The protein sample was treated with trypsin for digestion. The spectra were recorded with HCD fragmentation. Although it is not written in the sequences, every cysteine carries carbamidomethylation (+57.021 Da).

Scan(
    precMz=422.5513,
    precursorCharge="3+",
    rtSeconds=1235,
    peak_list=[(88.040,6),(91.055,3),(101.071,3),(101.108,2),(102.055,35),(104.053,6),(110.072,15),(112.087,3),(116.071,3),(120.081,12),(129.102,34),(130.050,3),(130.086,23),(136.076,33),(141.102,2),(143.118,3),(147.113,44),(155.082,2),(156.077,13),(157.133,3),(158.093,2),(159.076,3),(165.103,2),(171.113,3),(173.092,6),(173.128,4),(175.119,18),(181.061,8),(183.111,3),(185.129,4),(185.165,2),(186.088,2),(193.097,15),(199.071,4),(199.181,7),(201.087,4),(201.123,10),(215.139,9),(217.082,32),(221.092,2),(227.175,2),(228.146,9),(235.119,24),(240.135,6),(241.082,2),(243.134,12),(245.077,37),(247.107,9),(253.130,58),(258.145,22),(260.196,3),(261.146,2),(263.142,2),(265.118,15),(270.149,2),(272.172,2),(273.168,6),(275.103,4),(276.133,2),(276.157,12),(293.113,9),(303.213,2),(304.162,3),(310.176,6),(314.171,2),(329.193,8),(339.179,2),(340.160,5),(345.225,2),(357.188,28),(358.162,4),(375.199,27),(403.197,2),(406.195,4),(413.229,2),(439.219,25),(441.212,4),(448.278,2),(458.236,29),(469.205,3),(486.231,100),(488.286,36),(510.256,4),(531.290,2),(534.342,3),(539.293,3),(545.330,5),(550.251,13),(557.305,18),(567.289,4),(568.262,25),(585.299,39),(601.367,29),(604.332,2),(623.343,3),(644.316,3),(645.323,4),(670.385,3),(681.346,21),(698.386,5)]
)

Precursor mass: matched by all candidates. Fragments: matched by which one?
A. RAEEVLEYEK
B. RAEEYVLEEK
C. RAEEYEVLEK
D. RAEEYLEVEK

A, namely RAEEVLEYEK. Per candidate, the matched b and y ions number 10 for A, 5 for B, 5 for C and 5 for D.

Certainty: 99%
Ions assigned:
mz,ion
101.108,imm(K)
102.055,imm(E)
112.087,imm(R-NH3)
129.102,y1-H2O
130.086,y1-NH3
136.076,imm(Y)
147.113,y1
228.146,b2
258.145,y2-H2O
276.157,y2
329.193,a3
339.179,b3-H2O
340.160,b3-NH3
357.188,b3
358.162,internal EEV
406.195,internal LEY
439.219,y3
458.236,a4
469.205,b4-NH3
486.231,b4
550.251,y4-H2O
557.305,a5
567.289,b5-H2O
568.262,y4
585.299,b5
670.385,a6
681.346,y5
698.386,b6